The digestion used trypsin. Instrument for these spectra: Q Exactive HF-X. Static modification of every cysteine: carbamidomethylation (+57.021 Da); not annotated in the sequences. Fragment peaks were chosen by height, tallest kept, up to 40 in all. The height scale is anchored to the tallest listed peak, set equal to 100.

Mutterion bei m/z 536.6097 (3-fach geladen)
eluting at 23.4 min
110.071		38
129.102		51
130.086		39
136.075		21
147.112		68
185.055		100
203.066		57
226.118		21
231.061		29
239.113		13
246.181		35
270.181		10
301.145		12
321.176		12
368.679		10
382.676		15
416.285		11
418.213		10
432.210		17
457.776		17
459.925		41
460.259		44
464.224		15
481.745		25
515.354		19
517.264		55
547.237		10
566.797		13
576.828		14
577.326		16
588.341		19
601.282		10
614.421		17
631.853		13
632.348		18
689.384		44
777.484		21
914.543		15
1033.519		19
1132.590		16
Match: DDPQTHHYVVAVVK
Confidence: 0.99
Modifications: none | Intensity explained: 69% | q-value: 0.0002 | Observed mass: 1606.807 Da
Identified fragments: 110.071 = immonium H, 129.102 = y1-18, 130.086 = y1-17, 136.075 = immonium Y, 147.112 = y1, 203.066 = a2, 226.118 = int(PQ), 231.061 = b2, 239.113 = int(TH), 246.181 = y2, 270.181 = int(VVA), 416.285 = y4, 457.776 = y8^2, 459.925 = y12^3, 460.259 = y12^3 13C, 464.224 = int(PQTH), 515.354 = y5, 547.237 = b9^2, 576.828 = y10^2, 577.326 = y10^2 13C, 601.282 = int(PQTHH), 614.421 = y6, 631.853 = y11-18^2, 632.348 = y11-17^2, 689.384 = y12^2, 777.484 = y7, 914.543 = y8